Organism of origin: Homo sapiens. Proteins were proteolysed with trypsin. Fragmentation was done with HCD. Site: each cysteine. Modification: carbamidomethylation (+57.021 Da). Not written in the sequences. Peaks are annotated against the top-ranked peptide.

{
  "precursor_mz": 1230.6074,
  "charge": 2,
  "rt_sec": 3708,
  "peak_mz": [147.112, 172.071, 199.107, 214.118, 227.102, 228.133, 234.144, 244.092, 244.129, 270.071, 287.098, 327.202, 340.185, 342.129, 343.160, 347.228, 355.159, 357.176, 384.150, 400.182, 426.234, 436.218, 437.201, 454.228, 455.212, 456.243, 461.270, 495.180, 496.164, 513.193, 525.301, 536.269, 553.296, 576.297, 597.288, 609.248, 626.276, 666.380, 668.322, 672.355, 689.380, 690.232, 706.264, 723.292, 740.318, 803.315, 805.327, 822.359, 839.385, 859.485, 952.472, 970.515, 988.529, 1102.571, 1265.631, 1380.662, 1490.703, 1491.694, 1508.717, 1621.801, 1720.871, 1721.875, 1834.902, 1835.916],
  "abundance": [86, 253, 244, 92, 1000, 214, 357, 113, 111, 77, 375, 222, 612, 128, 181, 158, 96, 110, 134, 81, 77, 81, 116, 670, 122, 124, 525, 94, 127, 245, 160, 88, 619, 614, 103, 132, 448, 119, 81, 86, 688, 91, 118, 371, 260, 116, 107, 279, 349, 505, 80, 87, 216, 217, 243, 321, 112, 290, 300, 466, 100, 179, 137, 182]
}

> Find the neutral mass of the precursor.
From (m/z − 1.00728) × 2 we get 2459.200 Da.

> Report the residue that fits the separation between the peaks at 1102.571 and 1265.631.
The residue mass of tyrosine (Y) is 163.063, which matches the gap of 163.060.

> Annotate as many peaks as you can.
m/z 147.112: y(1)
m/z 234.144: y(2)
m/z 347.228: y(3)
m/z 461.270: y(4)
m/z 576.297: y(5)
m/z 689.380: y(6)
m/z 859.485: y(8)
m/z 988.529: y(9)
m/z 1102.571: y(10)
m/z 1265.631: y(11)
m/z 1380.662: y(12)
m/z 1508.717: y(13)
m/z 1621.801: y(14)
m/z 1720.871: y(15)
m/z 1834.902: y(16)
m/z 172.071: b(2)
m/z 287.098: b(3)
m/z 384.150: b(4)
m/z 513.193: b(5)
m/z 626.276: b(6)
m/z 740.318: b(7)
m/z 839.385: b(8)
m/z 952.472: b(9)
m/z 672.355: y(6)-NH3
m/z 970.515: y(9)-H2O
m/z 1490.703: y(13)-H2O
m/z 1491.694: y(13)-NH3
m/z 270.071: b(3)-NH3
m/z 495.180: b(5)-H2O
m/z 496.164: b(5)-NH3
m/z 609.248: b(6)-NH3
m/z 723.292: b(7)-NH3
m/z 822.359: b(8)-NH3
m/z 199.107: int(PE-CO)
m/z 214.118: int(NV)
m/z 227.102: int(PE)
m/z 228.133: int(LN)
m/z 244.092: int(QN[Deamidated])
m/z 327.202: int(LNV)
m/z 340.185: int(PEL)
m/z 342.129: int(DPE)
m/z 343.160: int(IDN)
m/z 357.176: int(ELN)
m/z 454.228: int(PELN)
m/z 455.212: int(DPEL)
m/z 456.243: int(ELNV)
m/z 553.296: int(PELNV)
m/z 666.380: int(PELNVI)
m/z 1721.875: y(15) isotope
m/z 1835.916: y(16) isotope

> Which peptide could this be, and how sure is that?
NGDPELNVIQN[Deamidated]YNEGIIDNLSK (confidence 98%)

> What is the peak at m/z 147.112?
The peak at m/z 147.112 is the ion y(1), which here means the last residue (K), charge 1+.